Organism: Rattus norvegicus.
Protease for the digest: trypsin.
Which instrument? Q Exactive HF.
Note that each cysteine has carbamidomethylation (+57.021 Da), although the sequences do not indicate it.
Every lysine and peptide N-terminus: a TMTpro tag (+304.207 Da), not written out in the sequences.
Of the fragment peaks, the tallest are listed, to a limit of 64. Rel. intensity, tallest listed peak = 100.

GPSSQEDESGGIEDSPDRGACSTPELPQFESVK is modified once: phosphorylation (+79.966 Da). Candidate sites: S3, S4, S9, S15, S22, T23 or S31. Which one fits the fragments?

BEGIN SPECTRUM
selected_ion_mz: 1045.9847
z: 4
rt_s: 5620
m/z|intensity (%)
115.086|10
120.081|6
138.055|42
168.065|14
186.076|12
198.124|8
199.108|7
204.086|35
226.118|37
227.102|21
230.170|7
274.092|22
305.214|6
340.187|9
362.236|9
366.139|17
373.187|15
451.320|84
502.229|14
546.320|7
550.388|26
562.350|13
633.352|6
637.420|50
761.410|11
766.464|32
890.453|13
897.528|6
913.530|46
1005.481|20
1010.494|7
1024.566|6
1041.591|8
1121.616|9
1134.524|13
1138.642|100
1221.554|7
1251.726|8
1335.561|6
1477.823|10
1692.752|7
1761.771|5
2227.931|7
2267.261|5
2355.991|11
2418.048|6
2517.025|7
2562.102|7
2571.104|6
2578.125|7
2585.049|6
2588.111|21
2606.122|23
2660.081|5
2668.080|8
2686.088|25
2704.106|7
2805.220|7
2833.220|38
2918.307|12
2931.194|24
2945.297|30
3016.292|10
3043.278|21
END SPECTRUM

With the modification on S15 there is a fit to b9 at 1221.554 and b14 at 1692.752; with it on S9 there is not. b18 at 2227.931 and b20 at 2355.991 can be explained by S15 but not by S22. The observation of b18 at 2227.931 and b20 at 2355.991 is consistent with S15 and inconsistent with T23. Localized to S15: GPSSQEDESGGIEDS(ph)PDRGACSTPELPQFESVK.

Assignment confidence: strong, 95%
Ion assignments:
120.081,F immonium
198.124,internal-PQ-CO
199.108,internal-TP
226.118,internal-PQ
227.102,internal-PE
305.214,whole tag
340.187,internal-PEL
362.236,b1
373.187,internal-PQF
451.320,y1
502.229,internal-PQFE
546.320,b3
550.388,y2
633.352,b4
637.420,y3
761.410,b5
766.464,y4
890.453,b6
913.530,y5
1005.481,b7
1024.566,y6-NH3
1041.591,y6
1121.616,y7-NH3
1134.524,b8
1138.642,y7
1221.554,b9
1251.726,y8
1477.823,y10
1692.752,b14
1761.771,b15-H3PO4
2227.931,b18
2355.991,b20
2418.048,b21-H3PO4
2585.049,b22-H2O
2606.122,b23-H3PO4
2686.088,b23-H2O
2704.106,b23
2945.297,b26-H3PO4
3043.278,b26